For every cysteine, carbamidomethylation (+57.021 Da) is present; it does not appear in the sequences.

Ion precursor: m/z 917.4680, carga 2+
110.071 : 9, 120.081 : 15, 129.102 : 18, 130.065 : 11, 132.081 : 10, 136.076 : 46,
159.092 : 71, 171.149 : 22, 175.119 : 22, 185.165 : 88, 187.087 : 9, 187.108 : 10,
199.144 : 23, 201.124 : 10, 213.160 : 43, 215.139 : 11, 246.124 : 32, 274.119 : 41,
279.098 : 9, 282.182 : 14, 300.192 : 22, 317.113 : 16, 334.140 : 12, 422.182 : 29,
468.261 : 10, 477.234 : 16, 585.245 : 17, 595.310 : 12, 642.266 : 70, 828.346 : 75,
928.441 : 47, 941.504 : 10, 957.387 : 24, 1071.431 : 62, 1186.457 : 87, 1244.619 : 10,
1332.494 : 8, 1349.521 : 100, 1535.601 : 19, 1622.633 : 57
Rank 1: VVYDITSKPPGTIEWE
Certainty: fairly confident
Close rivals: -
Monoisotopic mass: 1832.9196 Da
Error: +1.0 ppm
Matched intensity: 21%
Observed mass: 1832.921 Da
Assignments: imm(Y) (136.076); imm(W) (159.092); a(2) (171.149); b(2) (199.144); y(2) (334.140); b(4) (477.234); int(PPGTIE) (595.310); y(8) (928.441); y(11) (1244.619)
Probable second peptide in the scan: VISWYDNEWGYSCR, charge 2, m/z 917.90; its peaks: y(1) (175.119); b(2) (213.160); b(3) (300.192); y(3) (422.182); y(4) (585.245); y(5) (642.266); y(6) (828.346); y(7) (957.387); y(8) (1071.431); y(9) (1186.457); y(10) (1349.521); y(11) (1535.601); y(12) (1622.633)

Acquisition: Enzyme: trypsin. Setup: Orbitrap Exploris 480, HCD.